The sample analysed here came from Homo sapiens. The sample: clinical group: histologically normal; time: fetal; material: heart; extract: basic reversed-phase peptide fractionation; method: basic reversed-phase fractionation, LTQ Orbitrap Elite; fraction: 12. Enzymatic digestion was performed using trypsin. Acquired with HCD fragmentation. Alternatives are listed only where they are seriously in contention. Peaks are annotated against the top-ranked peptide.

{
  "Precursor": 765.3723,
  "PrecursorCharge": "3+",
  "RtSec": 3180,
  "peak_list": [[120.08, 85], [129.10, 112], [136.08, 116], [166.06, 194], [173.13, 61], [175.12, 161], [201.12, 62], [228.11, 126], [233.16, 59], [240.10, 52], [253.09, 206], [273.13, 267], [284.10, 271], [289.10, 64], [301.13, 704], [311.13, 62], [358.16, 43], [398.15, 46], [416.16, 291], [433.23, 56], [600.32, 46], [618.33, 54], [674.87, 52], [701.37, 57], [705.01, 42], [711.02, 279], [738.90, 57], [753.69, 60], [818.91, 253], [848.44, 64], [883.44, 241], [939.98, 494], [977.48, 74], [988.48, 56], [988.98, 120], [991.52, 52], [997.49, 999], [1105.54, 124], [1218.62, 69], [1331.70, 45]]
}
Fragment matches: 997.49 y16^2+, 301.13 b2, 939.98 y15^2+, 416.16 b3, 711.02 y17^3+, 273.13 a2, 818.91 y13^2+, 883.44 y14^2+, 253.09 internal HD, 175.12 y1, 1105.54 y9-NH3, 988.98 y16-NH3^2+, 136.08 immonium Y, 120.08 immonium F, 977.48 y8-NH3, 1218.62 y10-NH3, 289.10 internal C(cam)Q, 848.44 y7-NH3, 701.37 y6-NH3, 738.90 y12^2+, 988.48 y16-H2O^2+, 433.23 y7^2+, 618.33 y10^2+, 674.87 y11^2+, 600.32 y5-NH3, 398.15 b3-H2O, 1331.70 y11-NH3, 358.16 internal DLE
Peptide call: YHDLEC(cam)QLIQEFTSAQRR
Probability: 99%
Modifications: carbamidomethylation on C6
Calculated monoisotopic mass: 2293.0910 Da
Error: +1.8 ppm
From protein: Exocyst complex component 5 (EXOC5, O00471)
Location: 189-206
Stretches of unproven order: I9-E11, F12-R17